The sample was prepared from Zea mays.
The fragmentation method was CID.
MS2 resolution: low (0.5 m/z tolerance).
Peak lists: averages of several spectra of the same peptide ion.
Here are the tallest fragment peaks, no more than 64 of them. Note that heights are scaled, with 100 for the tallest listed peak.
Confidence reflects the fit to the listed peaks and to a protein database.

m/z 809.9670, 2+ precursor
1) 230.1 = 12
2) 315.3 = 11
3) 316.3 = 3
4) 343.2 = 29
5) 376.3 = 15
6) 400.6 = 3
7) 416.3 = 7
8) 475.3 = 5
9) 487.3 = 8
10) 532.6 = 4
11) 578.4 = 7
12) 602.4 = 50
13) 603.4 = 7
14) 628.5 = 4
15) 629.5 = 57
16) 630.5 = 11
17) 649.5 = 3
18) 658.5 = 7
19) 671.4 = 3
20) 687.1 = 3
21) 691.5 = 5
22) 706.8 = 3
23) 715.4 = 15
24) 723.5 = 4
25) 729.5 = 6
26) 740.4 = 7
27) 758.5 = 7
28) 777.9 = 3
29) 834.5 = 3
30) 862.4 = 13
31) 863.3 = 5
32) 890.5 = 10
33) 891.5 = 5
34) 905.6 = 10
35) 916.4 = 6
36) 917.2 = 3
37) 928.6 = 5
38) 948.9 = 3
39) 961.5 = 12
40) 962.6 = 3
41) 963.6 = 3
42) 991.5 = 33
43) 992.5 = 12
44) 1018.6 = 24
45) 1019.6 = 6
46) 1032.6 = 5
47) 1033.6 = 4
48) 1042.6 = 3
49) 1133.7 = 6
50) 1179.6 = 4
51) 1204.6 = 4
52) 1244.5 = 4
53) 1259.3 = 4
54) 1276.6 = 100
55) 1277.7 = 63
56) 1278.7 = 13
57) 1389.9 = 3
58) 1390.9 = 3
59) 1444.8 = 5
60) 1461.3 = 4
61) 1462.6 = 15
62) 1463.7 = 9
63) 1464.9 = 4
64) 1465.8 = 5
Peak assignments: 578.4: y5; 890.5: y8 +AQI; 961.5: y9 +A; 1032.6: y10 +A; 1179.6: y11 +F; 1276.6: y12 +P; 343.2: b1 +[TMT6plex]-L; 658.5: b4 +PFA; 729.5: b5 +A; 928.6: b7 +AQ; 1444.8: b12; 376.3: y3-NH3; 315.3: a1; 891.5: y8 isotope; 962.6: y9 isotope; 1033.6: y10 isotope; 1277.7: y12 isotope
Potential peptides:
1. [TMT6plex]-LPFAAAQIGQAFR | confident
Mods: a TMT 6/10/11-plex tag on the N-terminus; Molecular formula: C73[13C]4H120N19[15N]O18; Share of listed intensity explained: 41%; Cleavages seen: 8 of 12